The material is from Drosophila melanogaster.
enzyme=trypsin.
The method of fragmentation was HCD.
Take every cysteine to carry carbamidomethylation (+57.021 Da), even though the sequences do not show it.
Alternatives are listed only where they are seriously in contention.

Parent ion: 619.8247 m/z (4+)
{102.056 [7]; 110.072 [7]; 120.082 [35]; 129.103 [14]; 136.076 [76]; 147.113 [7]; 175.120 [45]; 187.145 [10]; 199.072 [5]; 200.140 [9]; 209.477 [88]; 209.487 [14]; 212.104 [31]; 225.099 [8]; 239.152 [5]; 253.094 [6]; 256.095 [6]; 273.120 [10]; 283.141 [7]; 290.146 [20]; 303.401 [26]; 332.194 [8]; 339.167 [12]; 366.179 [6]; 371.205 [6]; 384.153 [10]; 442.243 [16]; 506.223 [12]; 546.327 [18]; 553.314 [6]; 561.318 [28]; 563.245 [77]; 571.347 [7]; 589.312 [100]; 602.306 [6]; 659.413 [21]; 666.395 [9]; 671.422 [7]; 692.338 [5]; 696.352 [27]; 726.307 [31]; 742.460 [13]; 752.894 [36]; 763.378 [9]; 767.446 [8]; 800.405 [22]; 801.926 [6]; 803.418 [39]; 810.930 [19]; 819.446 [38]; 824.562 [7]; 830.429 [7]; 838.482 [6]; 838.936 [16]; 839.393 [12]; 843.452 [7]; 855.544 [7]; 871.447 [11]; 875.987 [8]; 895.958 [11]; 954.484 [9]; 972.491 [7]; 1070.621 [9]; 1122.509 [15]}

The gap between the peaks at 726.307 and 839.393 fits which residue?
Between the peaks lies a gap of 113.086, matching leucine or isoleucine (L/I), for which the residue mass is 113.084.

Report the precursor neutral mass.
Evaluating 4 × (m/z − 1.00728) gives 2475.270 Da.

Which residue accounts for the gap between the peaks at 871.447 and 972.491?
Between the peaks lies a gap of 101.044, matching threonine (T), for which the residue mass is 101.048.

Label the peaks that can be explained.
175.120: y1
290.146: y2
506.223: y4
563.245: y5
726.307: y6
839.393: y7
1122.509: y10
696.352: y12^2
752.894: y13^2
803.418: y14^2
838.936: y15^2
895.958: y16^2
371.205: b3
442.243: b4
589.312: b5
800.405: b7
871.447: b8
972.491: b9
819.446: b15^2
875.987: b16^2
273.120: y2-NH3
830.429: y15-NH3^2
239.152: b2-NH3
954.484: b9-H2O
810.930: b15-NH3^2
561.318: a5
843.452: a8
212.104: internal PN
283.141: internal PNA
102.056: E immonium
120.082: F immonium
136.076: Y immonium

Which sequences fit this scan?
{"VRDAFPNATIIRPADIYGSEDR": "99%"}

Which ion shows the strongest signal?
m/z 589.312 corresponds to b5, i.e. the first 5 residues (VRDAF), charge 1+.

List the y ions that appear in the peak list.
y1, y2, y4, y5, y6, y7, y10, y12, y13, y14, y15 and y16.

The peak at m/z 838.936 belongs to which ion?
m/z 838.936, ion y15^2, the last 15 residues (ATIIRPADIYGSEDR), charge 2+.

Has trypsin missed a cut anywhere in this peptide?
missed=1; after R2.